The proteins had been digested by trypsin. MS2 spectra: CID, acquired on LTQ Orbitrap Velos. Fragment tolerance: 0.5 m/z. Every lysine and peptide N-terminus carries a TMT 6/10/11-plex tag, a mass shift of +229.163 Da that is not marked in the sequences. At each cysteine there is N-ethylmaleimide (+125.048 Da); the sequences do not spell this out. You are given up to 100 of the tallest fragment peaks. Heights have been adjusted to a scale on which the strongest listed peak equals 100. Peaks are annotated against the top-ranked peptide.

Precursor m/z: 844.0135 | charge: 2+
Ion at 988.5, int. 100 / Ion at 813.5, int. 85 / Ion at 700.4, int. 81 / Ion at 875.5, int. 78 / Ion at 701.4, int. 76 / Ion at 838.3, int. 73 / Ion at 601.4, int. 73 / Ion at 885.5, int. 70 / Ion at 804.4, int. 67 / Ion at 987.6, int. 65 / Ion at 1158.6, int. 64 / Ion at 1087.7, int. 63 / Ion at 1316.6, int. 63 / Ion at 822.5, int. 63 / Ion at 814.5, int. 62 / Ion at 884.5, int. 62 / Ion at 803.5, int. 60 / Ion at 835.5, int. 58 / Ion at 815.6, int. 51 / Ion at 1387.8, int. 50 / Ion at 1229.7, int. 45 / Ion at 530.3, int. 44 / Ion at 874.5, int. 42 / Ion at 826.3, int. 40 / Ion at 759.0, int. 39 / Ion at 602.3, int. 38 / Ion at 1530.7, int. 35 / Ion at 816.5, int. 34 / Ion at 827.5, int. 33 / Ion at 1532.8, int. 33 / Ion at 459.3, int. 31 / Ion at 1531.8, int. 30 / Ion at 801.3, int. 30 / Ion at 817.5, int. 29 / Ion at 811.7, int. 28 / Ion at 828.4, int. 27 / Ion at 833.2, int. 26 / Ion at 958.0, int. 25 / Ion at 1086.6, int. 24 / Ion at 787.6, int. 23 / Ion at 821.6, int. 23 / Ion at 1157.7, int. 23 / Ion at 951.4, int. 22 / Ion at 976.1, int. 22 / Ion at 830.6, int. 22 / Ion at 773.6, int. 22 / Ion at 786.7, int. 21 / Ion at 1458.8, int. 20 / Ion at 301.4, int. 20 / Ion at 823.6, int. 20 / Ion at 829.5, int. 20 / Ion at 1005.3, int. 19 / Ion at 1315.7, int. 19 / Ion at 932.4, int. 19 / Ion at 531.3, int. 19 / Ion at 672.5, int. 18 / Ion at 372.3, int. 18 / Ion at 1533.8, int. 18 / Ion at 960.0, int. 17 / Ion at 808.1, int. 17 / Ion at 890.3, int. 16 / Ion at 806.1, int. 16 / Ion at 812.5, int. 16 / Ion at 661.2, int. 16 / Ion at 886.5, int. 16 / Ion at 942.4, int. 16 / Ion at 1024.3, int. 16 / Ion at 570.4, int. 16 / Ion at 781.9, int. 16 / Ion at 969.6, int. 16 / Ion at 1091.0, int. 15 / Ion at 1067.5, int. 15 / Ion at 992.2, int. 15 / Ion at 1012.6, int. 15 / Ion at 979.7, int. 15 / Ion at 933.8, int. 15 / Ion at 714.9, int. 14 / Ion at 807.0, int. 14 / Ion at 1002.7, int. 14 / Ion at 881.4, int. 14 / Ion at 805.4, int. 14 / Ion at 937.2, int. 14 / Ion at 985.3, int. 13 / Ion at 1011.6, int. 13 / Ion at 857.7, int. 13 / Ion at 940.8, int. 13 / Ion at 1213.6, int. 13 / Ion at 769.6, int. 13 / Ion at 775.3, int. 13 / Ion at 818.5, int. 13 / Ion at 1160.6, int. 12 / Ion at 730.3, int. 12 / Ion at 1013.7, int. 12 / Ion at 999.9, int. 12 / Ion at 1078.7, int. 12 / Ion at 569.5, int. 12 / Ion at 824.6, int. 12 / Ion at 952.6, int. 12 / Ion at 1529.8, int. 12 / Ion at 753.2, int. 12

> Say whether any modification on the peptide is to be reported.
No modification to report.

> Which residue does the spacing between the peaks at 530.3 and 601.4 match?
Taking the difference yields 71.1, in agreement with alanine (A), residue mass 71.0.

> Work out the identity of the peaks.
803.5 = y7 | 874.5 = y8 | 987.6 = y9 | 1086.6 = y10 | 1157.7 = y11 | 1315.7 = y13 | 301.4 = b1 | 372.3 = b2 | 459.3 = b3 | 530.3 = b4 | 601.4 = b5 | 700.4 = b6 | 813.5 = b7 | 884.5 = b8 | 969.6 = y9-H2O | 672.5 = a6 | 531.3 = b4 isotope | 602.3 = b5 isotope

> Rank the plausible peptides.
AASAAVLAPLGFTLR, high, 99%

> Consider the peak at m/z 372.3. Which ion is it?
Assignment for m/z 372.3: b2, i.e. the first 2 residues (AA), charge 1+.

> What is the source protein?
Dehydrodolichyl diphosphate synthase complex subunit Nus1 (Nus1, Q99LJ8), residues 43 to 57.

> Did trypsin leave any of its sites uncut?
No missed sites.

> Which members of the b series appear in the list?
b1, b2, b3, b4, b5, b6, b7 and b8.